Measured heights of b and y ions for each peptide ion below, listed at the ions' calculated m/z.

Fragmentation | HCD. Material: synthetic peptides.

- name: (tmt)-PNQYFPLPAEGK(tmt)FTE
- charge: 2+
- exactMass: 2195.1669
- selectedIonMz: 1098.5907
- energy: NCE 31
1) 441.266 [18%] "b2+"
2) 569.324 [53%] "b3+"
3) 732.388 [82%] "b4+"
4) 753.434 [6%] "y4+"
5) 810.456 [41%] "y5+"
6) 879.456 [100%] "b5+"
7) 901.006 [35%] "b12++"
8) 939.498 [12%] "y6+"
9) 974.540 [24%] "b13++"
10) 1025.064 [24%] "b14++"
11) 1107.588 [65%] "y8+"
12) 1317.725 [53%] "y10+"
13) 1386.725 [6%] "b10+"
14) 1464.794 [12%] "y11+"

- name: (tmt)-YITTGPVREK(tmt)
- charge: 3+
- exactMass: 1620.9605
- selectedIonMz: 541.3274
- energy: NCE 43
1) 376.276 [51%] "y1+"
2) 393.234 [100%] "b1+"
3) 429.274 [8%] "y5++"
4) 457.785 [13%] "y6++"
5) 505.318 [61%] "y2+"
6) 506.318 [72%] "b2+"
7) 508.309 [10%] "y7++"
8) 558.832 [19%] "y8++"
9) 559.332 [18%] "b8++"
10) 607.365 [35%] "b3+"
11) 615.374 [36%] "y9++"
12) 623.853 [3%] "b9++"
13) 708.413 [20%] "b4+"
14) 765.434 [59%] "b5+"
15) 857.541 [5%] "y5+"
16) 914.562 [8%] "y6+"
17) 961.556 [8%] "b7+"
18) 1015.610 [9%] "y7+"
19) 1116.657 [13%] "y8+"
20) 1117.657 [8%] "b8+"
21) 1229.741 [5%] "y9+"

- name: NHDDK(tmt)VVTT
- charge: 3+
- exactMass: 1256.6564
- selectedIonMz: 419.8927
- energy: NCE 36
1) 120.066 [73%] "y1+"
2) 221.113 [32%] "y2+"
3) 252.109 [70%] "b2+"
4) 420.214 [100%] "b5++"
5) 469.748 [37%] "b6++"
6) 482.163 [20%] "b4+"

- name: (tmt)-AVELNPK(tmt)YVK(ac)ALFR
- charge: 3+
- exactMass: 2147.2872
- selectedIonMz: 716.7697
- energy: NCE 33
1) 175.119 [49%] "y1+"
2) 301.207 [26%] "b1+"
3) 322.187 [7%] "y2+"
4) 400.276 [16%] "b2+"
5) 435.271 [5%] "y3+"
6) 506.309 [7%] "y4+"
7) 529.318 [36%] "b3+"
8) 605.882 [47%] "b7++"
9) 642.402 [20%] "b4+"
10) 687.413 [30%] "b8++"
11) 696.932 [100%] "y9++"
12) 736.948 [43%] "b9++"
13) 753.953 [18%] "y10++"
14) 756.445 [47%] "b5+"
15) 775.482 [11%] "y6+"
16) 810.495 [31%] "y11++"
17) 822.000 [28%] "b10++"
18) 857.519 [38%] "b11++"
19) 875.017 [20%] "y12++"
20) 914.061 [30%] "b12++"
21) 924.551 [27%] "y13++"
22) 938.546 [15%] "y7+"
23) 987.595 [27%] "b13++"
24) 1392.856 [5%] "y9+"